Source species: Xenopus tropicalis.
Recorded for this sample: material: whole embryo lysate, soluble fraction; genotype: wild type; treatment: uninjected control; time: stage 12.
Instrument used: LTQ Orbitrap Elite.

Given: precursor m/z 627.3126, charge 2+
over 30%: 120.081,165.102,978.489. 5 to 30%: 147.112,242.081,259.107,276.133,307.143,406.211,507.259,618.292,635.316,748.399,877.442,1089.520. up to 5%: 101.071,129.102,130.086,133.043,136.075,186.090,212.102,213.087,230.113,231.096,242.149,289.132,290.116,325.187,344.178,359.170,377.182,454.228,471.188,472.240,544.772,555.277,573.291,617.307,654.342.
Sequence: FQTEIQTVC[Carbamidomethyl]K, probability 0.99
PTMs: carbamidomethylation on C9; Molecular formula: C54H88N14O18S; Share of listed intensity explained: 79%; Bonds covered: 8 of 9
Explained peaks: 120.081 (imm F), 978.489 (y8), 276.133 (b2), 307.143 (y2), 259.107 (b2-NH3), 507.259 (y4), 748.399 (y6), 635.316 (y5), 406.211 (y3), 877.442 (y7), 147.112 (y1), 231.096 (internal TE), 129.102 (y1-H2O), 212.102 (internal QT-H2O), 133.043 (imm C(cam)), 617.307 (y5-H2O), 544.772 (y9-H2O^2), 101.071 (imm Q), 359.170 (b3-H2O), 289.132 (y2-H2O), 377.182 (b3), 130.086 (y1-NH3), 472.240 (internal QTEI), 242.149 (internal IQ), 213.087 (internal TE-H2O), 344.178 (internal TEI), 290.116 (y2-NH3), 230.113 (internal QT)